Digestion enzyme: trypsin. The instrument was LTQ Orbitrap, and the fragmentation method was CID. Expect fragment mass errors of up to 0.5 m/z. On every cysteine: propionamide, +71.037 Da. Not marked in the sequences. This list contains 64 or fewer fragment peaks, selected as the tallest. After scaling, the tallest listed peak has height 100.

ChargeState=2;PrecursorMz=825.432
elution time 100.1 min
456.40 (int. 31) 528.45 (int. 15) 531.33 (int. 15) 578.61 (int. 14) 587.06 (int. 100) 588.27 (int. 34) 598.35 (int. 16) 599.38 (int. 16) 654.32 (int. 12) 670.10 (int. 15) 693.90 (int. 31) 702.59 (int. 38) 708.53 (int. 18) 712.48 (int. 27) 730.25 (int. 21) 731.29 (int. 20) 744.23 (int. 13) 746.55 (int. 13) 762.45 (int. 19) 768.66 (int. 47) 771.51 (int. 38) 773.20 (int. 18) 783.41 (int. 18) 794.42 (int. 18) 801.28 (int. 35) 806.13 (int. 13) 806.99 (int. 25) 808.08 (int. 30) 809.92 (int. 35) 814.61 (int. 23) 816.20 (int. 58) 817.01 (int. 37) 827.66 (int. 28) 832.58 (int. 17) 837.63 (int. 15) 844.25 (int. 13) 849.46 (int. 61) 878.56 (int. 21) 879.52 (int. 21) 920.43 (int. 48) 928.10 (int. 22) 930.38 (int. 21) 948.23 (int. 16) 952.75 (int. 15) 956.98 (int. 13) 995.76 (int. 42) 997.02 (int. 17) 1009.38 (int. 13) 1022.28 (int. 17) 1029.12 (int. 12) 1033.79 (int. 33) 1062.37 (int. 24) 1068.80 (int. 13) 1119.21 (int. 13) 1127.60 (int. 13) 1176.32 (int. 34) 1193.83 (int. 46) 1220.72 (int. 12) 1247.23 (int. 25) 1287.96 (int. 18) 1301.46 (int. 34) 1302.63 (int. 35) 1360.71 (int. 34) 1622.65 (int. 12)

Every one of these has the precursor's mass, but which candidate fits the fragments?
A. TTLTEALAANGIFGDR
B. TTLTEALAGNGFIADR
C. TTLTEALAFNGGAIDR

Select C (TTLTEALAFNGGAIDR).

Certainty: almost certain
What each peak is:
849.46 → y(8)
816.20 → p-H2O++
920.43 → y(9)
801.28 → b(8)
1360.71 → b(14)
1176.32 → b(12)
1033.79 → y(10)
712.48 → b(7)-H2O
1062.37 → b(10)
730.25 → b(7)
930.38 → b(9)-H2O
783.41 → b(8)-H2O
531.33 → y(5)